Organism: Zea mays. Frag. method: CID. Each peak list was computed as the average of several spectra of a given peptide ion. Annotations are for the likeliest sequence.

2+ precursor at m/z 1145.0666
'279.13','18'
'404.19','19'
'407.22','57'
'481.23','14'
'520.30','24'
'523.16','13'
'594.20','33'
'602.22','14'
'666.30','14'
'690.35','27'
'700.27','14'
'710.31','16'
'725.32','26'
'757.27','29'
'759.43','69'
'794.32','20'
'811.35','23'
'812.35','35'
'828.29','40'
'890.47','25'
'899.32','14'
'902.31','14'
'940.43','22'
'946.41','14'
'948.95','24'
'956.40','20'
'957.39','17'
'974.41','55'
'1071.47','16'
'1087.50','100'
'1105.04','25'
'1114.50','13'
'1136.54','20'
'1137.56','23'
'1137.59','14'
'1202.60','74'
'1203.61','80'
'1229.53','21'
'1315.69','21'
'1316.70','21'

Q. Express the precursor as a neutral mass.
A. 2288.119 Da = 2 × (m/z − 1.00728).

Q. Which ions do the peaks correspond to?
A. 1087.50 is b(9), 1203.61 is y(11) isotope, 1202.60 is y(11), 759.43 is y(7), 407.22 is y(3), 974.41 is b(8), 890.47 is y(8), 520.30 is y(4), 811.35 is b(7), 1316.70 is y(12) isotope, 1315.69 is y(12), 956.40 is b(8)-H2O, 794.32 is b(7)-NH3, 1136.54 is precursor-NH3²⁺, 279.13 is y(2), 957.39 is b(8)-NH3, 710.31 is b(6), 946.41 is a(8), 481.23 is b(4)

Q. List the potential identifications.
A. VFFSNDTYLPSQMPAALKPY (near certain, 99%)

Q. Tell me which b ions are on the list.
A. b4, b6, b7, b8 and b9.

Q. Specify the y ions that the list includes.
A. y2, y3, y4, y7, y8, y11 and y12.